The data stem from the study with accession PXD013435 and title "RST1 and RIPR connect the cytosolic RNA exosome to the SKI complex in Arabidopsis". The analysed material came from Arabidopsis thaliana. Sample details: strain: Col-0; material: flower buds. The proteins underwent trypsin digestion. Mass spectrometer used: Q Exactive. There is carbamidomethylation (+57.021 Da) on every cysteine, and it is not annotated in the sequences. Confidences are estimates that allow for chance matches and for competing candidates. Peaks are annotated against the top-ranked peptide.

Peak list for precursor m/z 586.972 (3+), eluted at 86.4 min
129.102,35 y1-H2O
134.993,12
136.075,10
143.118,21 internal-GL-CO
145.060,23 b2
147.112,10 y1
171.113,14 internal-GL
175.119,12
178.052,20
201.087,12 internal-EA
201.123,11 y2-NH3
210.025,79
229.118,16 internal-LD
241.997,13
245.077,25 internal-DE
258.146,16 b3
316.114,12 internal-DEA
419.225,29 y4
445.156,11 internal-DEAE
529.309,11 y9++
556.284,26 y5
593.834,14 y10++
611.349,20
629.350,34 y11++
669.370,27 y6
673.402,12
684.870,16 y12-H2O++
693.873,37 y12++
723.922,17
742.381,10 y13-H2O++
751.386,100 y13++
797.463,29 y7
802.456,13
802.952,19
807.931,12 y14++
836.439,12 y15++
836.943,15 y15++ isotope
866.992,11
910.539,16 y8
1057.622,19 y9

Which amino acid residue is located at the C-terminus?
Residue: lysine (K).

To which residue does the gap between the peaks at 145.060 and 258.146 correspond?
Measured gap 113.086 versus residue mass 113.084: a match to leucine or isoleucine (L/I).

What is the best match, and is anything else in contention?
SGLDEAEFLKLHSNAK, 99%

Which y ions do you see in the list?
y1, y4, y5, y6, y7, y8, y9, y10, y11, y12, y13, y14 and y15.

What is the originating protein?
Lysine--tRNA ligase, cytoplasmic (At3g11710, Q9ZPI1), residues 177 to 192 (not unique: other genes encoding it, 1).